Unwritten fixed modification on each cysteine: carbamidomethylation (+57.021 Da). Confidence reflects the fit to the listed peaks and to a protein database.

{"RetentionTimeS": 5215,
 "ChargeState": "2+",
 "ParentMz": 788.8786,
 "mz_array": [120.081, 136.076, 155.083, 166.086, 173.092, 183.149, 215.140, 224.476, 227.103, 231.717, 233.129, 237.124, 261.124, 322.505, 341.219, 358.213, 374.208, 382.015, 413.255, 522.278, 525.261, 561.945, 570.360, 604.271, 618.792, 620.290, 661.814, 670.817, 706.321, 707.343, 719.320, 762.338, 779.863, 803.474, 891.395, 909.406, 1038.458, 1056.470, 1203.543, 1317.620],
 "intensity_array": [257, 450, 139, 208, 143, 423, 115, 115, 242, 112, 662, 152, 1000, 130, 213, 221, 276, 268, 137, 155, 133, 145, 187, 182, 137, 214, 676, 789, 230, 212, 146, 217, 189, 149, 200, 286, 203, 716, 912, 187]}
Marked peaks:
ion	m/z
y1	166.086
y2	237.124
y5	604.271
y7	762.338
y8	909.406
y9	1056.470
y10	1203.543
y12²⁺	707.343
b2	261.124
b3	374.208
b10²⁺	620.290
b11²⁺	670.817
y8-H2O	891.395
y9-H2O	1038.458
b11-H2O²⁺	661.814
a2	233.129
parent-H2O²⁺	779.863
TA internal	173.092
PIF internal	358.213
F immonium	120.081
Y immonium	136.076
Top hit: YPIFFFGTHETAF
Conf.: secure, 99%
Not ruled out: none close
Share of listed intensity explained: 71%
Bonds covered: 10 of 12
Measured neutral mass: 1575.743 Da
Order not fixed by the main ion series: G7-T8, H9-E10

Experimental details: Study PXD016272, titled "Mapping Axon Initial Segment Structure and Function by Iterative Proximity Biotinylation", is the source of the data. Sampled organism(s): Rattus norvegicus. The sample: strain: Sprague-Dawley; material: primary hippocampal neurons; extract: streptavidin pull-down of biotinylated proteins. Peptides were produced with trypsin as the protease. The experiment used HCD for fragmentation.